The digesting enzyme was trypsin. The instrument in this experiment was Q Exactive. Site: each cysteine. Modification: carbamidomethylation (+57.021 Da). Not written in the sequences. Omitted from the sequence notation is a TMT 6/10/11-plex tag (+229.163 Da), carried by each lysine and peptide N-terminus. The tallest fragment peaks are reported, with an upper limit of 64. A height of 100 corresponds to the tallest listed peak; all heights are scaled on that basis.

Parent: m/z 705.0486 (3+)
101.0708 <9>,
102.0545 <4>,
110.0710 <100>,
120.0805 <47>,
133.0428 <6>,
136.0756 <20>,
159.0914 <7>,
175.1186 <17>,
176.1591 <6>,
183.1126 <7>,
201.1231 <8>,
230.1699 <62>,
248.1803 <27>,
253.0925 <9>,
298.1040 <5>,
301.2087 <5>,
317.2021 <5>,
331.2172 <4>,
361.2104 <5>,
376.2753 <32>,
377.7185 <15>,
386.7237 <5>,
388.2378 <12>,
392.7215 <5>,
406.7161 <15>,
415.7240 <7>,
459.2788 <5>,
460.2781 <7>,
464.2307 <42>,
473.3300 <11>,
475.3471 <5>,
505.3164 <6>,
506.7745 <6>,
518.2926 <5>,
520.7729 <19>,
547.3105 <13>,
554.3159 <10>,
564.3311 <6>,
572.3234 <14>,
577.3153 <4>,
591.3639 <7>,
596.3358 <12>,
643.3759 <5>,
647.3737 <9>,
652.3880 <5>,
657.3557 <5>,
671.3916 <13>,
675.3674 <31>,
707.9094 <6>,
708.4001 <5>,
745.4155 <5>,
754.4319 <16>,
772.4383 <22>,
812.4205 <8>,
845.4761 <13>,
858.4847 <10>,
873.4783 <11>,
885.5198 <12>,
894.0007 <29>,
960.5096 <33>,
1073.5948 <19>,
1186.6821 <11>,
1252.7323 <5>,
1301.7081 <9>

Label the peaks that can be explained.
mz,ion
175.1186,y(1) +R
745.4155,y(6)
873.4783,y(8) +GA
960.5096,y(9) +S
1073.5948,y(10) +I
1186.6821,y(11) +L
1301.7081,y(12) +N[Deamidated]
361.2104,b(1) +M
460.2781,b(2) +V
547.3105,b(3) +S
675.3674,b(4) +Q
812.4205,b(5) +H
406.7161,b(5)++
464.2307,b(6)++ +N[Deamidated]
520.7729,b(7)++ +L
577.3153,b(8)++ +I
657.3557,b(4)-H2O
647.3737,a(4)
101.0708,immonium Q
102.0545,immonium E
110.0710,immonium H
230.1699,intact tag

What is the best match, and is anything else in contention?
MVSQHN[Deamidated]LISGATLINER (confidence 99%)

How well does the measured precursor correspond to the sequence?
The theoretical m/z is 705.0473, which gives an error of +1.9 ppm.

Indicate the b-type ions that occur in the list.
b1, b2, b3, b4, b5, b6, b7 and b8.